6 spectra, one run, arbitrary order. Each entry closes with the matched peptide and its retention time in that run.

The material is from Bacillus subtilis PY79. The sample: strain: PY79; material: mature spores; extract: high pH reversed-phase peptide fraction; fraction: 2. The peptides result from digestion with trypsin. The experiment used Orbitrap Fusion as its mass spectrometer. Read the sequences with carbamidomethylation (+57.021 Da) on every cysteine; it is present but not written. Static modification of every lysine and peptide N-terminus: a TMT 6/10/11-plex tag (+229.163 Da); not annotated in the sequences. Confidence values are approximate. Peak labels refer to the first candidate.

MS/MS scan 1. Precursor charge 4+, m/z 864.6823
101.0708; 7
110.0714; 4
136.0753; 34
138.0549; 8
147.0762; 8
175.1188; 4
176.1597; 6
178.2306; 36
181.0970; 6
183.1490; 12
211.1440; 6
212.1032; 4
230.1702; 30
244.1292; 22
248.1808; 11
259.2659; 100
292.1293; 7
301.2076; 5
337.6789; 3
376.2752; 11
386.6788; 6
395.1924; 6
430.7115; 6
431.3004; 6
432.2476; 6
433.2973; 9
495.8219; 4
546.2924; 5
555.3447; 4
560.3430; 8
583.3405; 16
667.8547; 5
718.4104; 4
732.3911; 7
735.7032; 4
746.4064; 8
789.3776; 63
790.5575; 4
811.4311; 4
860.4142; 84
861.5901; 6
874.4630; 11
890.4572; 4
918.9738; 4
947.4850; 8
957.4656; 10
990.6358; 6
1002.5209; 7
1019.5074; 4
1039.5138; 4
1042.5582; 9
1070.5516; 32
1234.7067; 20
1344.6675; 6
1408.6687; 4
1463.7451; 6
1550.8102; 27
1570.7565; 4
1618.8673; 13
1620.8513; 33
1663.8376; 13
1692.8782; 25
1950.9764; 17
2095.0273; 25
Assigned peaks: 376.2752 = y1 +K, 433.2973 = y2 +G, 790.5575 = y3 +K, 861.5901 = y4 +A, 431.3004 = y4++, 990.6358 = y5 +E, 495.8219 = y5++, 560.3430 = y6++ +E, 1234.7067 = y7 +D, 732.3911 = y9++ +ND, 1550.8102 = y10 +S, 811.4311 = y11++ +A, 1692.8782 = y12 +A, 890.4572 = y13++ +S, 918.9738 = y14++ +G, 947.4850 = y15++ +G, 1950.9764 = y16 +G, 1019.5074 = y17++ +S, 2095.0273 = y18 +G, 301.2076 = b1 +A, 432.2476 = b2 +M, 546.2924 = b3 +N, 789.3776 = b5 +QD, 860.4142 = b6 +A, 957.4656 = b7 +P, 1070.5516 = b8 +I, 1039.5138 = y18-NH3++, 1042.5582 = a8, 183.1490 = internal PI-CO, 211.1440 = internal PI, 292.1293 = internal YQ, 101.0708 = imm. Q, 136.0753 = imm. Y, 230.1702 = cleaved tag
Candidate peptides:
1. AMNQDAPIYQGSGGGSAASNDDEEAKGK, probability 99%
RT: 43.6 min

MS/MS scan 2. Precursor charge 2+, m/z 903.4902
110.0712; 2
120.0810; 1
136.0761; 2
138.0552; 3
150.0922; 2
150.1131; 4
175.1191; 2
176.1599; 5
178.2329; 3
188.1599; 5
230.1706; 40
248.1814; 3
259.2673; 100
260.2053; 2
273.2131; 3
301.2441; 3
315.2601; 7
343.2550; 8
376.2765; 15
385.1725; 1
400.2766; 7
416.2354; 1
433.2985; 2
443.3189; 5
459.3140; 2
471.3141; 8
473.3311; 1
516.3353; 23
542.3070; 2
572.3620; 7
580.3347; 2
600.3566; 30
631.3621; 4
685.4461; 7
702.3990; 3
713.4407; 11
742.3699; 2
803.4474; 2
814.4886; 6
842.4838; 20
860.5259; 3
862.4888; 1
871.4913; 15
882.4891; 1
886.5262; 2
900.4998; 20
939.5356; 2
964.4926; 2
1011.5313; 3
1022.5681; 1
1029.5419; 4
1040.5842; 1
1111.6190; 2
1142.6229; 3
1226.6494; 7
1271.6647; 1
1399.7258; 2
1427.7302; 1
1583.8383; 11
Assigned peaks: 376.2765 = y1 +K, 580.3347 = y3 +GM[+15.9949], 964.4926 = y7, 343.2550 = b1 +L, 400.2766 = b2 +G, 471.3141 = b3 +A, 600.3566 = b4 +E, 713.4407 = b5 +I, 842.4838 = b6 +E, 939.5356 = b7 +P, 1040.5842 = b8 +T, 1111.6190 = b9 +A, 1226.6494 = b10 +D, 459.3140 = y2-CH4SO, 516.3353 = y3-CH4SO, 631.3621 = y4-CH4SO, 702.3990 = y5-CH4SO, 803.4474 = y6-CH4SO, 900.4998 = y7-CH4SO, 1029.5419 = y8-CH4SO, 1142.6229 = y9-CH4SO, 1271.6647 = y10-CH4SO, 1399.7258 = y12-CH4SO, 1022.5681 = b8-H2O, 315.2601 = a1, 443.3189 = a3, 572.3620 = a4, 685.4461 = a5, 814.4886 = a6, 871.4913 = parent-CH4SO++, 385.1725 = internal PTAD, 230.1706 = cleaved tag
Candidate peptides:
1. LGAEIEPTADGM[+15.9949]K, probability 99%
RT: 51.2 min

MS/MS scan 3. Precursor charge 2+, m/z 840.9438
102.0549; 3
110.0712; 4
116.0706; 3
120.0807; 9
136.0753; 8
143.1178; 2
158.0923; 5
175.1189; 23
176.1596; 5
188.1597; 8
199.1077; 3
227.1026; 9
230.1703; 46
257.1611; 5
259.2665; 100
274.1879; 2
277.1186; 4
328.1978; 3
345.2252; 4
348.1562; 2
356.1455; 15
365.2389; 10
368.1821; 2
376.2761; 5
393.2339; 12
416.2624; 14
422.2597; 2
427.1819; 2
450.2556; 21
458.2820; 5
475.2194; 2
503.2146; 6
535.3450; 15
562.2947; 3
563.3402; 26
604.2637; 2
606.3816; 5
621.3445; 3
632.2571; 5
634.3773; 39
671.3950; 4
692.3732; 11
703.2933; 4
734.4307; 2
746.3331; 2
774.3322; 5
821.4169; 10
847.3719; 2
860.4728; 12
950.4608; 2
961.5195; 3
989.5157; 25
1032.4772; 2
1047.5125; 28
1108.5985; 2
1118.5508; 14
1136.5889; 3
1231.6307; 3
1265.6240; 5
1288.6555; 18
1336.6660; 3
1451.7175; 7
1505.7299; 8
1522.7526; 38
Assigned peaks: 175.1189 = y1 +R, 274.1879 = y2 +V, 345.2252 = y3 +A, 416.2624 = y4 +A, 692.3732 = y6 +FE, 821.4169 = y7 +E, 950.4608 = y8 +E, 1047.5125 = y9 +P, 1118.5508 = y10 +A, 1231.6307 = y11 +L, 1288.6555 = y12 +G, 393.2339 = b1 +Y, 450.2556 = b2 +G, 563.3402 = b3 +L, 634.3773 = b4 +A, 860.4728 = b6 +PE, 989.5157 = b7 +E, 1136.5889 = b8 +F, 1265.6240 = b9 +E, 1336.6660 = b10 +A, 158.0923 = y1-NH3, 257.1611 = y2-NH3, 328.1978 = y3-NH3, 365.2389 = a1, 422.2597 = a2, 535.3450 = a3, 606.3816 = a4, 961.5195 = a7, 199.1077 = internal PE-CO, 227.1026 = internal PE, 277.1186 = internal EF, 348.1562 = internal FEA, 356.1455 = internal PEE, 427.1819 = internal APEE, 503.2146 = internal PEEF, 632.2571 = internal PEEFE, 703.2933 = internal PEEFEA, 102.0549 = imm. E, 120.0807 = imm. F, 136.0753 = imm. Y, 230.1703 = cleaved tag
Candidate peptides:
1. YGLAPEEFEAAVR, probability 99%
RT: 71.9 min

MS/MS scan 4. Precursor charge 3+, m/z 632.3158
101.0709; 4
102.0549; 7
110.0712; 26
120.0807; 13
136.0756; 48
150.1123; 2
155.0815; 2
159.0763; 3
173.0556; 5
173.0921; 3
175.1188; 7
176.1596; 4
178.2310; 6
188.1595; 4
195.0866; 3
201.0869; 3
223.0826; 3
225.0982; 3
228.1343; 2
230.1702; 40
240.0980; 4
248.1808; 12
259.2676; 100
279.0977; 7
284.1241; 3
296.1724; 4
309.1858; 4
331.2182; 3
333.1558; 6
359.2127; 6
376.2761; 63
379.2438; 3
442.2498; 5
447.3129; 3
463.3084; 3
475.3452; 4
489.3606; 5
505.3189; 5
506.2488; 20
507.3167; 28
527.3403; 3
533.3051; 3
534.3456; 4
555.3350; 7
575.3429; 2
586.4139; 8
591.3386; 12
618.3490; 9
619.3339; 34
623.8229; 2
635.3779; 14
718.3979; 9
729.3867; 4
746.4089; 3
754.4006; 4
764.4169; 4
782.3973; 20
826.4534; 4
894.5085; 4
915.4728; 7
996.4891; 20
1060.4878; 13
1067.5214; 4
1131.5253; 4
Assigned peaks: 376.2761 = y1 +K, 507.3167 = y2 +M, 635.3779 = y3 +Q, 764.4169 = y4 +E, 359.2127 = b1 +E, 506.2488 = b2 +M[+15.9949], 619.3339 = b3 +I, 782.3973 = b4 +Y, 1060.4878 = b6 +YD, 1131.5253 = b7 +A, 618.3490 = y3-NH3, 746.4089 = y4-H2O, 442.2498 = b2-CH4SO, 555.3350 = b3-CH4SO, 718.3979 = b4-CH4SO, 996.4891 = b6-CH4SO, 1067.5214 = b7-CH4SO, 331.2182 = a1, 591.3386 = a3, 754.4006 = a4, 173.0921 = internal AE-CO, 201.0869 = internal AE, 279.0977 = internal YD, 101.0709 = imm. Q, 102.0549 = imm. E, 136.0756 = imm. Y, 230.1702 = cleaved tag
Candidate peptides:
1. EM[+15.9949]IYYDAEQMK, probability 99%
RT: 57.7 min

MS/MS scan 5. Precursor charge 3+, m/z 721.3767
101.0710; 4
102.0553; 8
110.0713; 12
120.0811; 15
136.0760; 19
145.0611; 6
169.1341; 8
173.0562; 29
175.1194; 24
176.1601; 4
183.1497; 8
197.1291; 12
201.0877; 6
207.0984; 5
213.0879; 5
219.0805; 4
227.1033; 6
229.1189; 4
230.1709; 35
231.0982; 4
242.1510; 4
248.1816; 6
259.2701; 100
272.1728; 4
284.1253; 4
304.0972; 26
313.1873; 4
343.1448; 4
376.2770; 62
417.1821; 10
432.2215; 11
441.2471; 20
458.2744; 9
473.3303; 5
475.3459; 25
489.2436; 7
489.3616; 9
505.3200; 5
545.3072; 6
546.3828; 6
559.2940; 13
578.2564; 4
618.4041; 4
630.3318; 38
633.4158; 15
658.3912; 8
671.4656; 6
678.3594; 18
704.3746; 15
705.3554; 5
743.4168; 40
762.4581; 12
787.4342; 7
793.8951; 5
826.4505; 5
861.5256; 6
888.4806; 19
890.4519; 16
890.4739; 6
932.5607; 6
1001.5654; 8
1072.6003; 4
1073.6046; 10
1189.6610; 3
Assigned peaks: 175.1194 = y1 +R, 432.2215 = y4 +GAE, 545.3072 = y5 +I, 658.3912 = y6 +I, 787.4342 = y7 +E, 888.4806 = y8 +T, 1001.5654 = y9 +I, 1072.6003 = y10 +A, 559.2940 = b3 +EAE, 630.3318 = b4 +A, 743.4168 = b5 +I, 890.4519 = b6 +M[+15.9949], 826.4505 = b6-CH4SO, 242.1510 = internal IGA, 102.0553 = imm. E, 230.1709 = cleaved tag
Candidate peptides:
1. EAEAIM[+15.9949]AEAITEIIGAER, probability 99%
RT: 93.3 min

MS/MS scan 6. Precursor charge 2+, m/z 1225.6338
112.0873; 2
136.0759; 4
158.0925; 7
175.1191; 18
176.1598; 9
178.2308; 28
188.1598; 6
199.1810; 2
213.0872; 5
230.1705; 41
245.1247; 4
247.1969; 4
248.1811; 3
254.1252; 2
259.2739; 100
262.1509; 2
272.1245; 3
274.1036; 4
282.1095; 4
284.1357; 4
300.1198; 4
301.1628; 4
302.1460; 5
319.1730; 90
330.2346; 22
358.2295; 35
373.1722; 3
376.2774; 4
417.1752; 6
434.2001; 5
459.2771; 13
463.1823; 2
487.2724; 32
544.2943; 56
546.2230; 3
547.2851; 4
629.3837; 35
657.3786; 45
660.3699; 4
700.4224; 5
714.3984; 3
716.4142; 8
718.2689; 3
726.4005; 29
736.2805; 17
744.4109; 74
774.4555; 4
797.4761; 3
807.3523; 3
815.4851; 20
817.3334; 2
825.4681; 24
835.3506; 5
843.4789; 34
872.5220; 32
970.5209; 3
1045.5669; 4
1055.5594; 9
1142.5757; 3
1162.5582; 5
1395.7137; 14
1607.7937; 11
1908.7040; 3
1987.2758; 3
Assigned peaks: 175.1191 = y1 +R, 262.1509 = y2 +S, 319.1730 = y3 +G, 434.2001 = y4 +D, 547.2851 = y5 +L, 660.3699 = y6 +L, 872.5220 = y8 +VI, 1395.7137 = y13, 1607.7937 = y15 +PD, 358.2295 = b1 +Q, 487.2724 = b2 +E, 544.2943 = b3 +G, 657.3786 = b4 +I, 744.4109 = b5 +S, 843.4789 = b6 +V, 1055.5594 = b8 +PD, 158.0925 = y1-NH3, 245.1247 = y2-NH3, 301.1628 = y3-H2O, 302.1460 = y3-NH3, 417.1752 = y4-NH3, 970.5209 = y9-NH3, 726.4005 = b5-H2O, 825.4681 = b6-H2O, 330.2346 = a1, 459.2771 = a2, 629.3837 = a4, 716.4142 = a5, 815.4851 = a6, 213.0872 = internal PD, 272.1245 = internal GDV, 274.1036 = internal TGD, 282.1095 = internal PDS-H2O, 300.1198 = internal PDS, 373.1722 = internal TGDV, 463.1823 = internal PDSY, 112.0873 = imm. R-NH3, 136.0759 = imm. Y, 230.1705 = cleaved tag
Candidate peptides:
1. QEGISVPDSYTGDVILLDGSR, probability 99%
RT: 81.2 min